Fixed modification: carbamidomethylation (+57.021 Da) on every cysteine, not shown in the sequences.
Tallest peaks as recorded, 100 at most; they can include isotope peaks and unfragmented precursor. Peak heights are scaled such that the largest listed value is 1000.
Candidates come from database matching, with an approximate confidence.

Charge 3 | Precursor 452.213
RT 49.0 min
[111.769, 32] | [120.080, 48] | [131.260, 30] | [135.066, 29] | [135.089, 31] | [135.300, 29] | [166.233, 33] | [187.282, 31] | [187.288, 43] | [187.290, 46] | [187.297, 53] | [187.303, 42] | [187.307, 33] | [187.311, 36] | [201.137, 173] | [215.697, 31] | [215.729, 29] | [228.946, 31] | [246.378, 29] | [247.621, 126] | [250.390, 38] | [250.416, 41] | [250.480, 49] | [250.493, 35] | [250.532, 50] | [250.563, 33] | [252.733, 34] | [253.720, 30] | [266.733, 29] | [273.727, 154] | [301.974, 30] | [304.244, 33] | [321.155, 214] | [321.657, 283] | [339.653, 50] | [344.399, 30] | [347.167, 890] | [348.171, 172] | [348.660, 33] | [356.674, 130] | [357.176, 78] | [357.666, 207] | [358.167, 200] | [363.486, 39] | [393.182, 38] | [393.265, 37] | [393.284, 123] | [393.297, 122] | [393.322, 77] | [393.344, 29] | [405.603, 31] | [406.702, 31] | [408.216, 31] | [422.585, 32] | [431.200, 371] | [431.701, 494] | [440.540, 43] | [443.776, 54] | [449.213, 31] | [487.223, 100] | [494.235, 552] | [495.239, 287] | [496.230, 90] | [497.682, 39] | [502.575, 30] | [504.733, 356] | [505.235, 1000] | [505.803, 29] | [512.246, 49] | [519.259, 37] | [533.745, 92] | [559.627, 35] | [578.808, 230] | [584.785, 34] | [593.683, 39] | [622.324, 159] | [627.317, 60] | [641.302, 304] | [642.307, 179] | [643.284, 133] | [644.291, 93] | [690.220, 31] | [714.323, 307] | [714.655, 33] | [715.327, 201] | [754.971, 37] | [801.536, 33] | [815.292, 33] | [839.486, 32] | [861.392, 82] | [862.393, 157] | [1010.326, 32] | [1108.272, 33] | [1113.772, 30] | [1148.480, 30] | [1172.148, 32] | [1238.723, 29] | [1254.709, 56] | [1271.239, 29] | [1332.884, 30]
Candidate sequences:
1) HSLSSMAFFGDR (prob. 90%)
Elemental formula: C59H87N17O18S
Calculated monoisotopic mass: 1353.6136 Da
Matched intensity: 46%
Bonds covered: 5 of 11
Taxon: Mus musculus
Observed mass: 1353.617 Da
Order not fixed by the main ion series: H1-S5, G10-R12
Fragment ions: 120.080 Imm-F, 247.621 y4(2+), 321.155 y5(2+), 347.167 y3, 348.171 y3 M+1, 348.660 b7-H2O(2+), 356.674 y6(2+), 357.176 y6(2+) M+1, 357.666 b7(2+), 431.200 b8(2+), 494.235 y4, 495.239 y4 M+1, 504.733 b9(2+), 512.246 b5, 641.302 y5, 642.307 y5 M+1, 643.284 b6, 644.291 b6 M+1, 714.323 b7, 715.327 b7 M+1, 861.392 b8

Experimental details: The sample under study is from Mus musculus. Sample conditions: genotype: humanized sickle cell disease (Townes); material: urinary exosomes. Peptides were produced with trypsin as the protease. Acquisition details: instrument LTQ Orbitrap, fragmentation CID.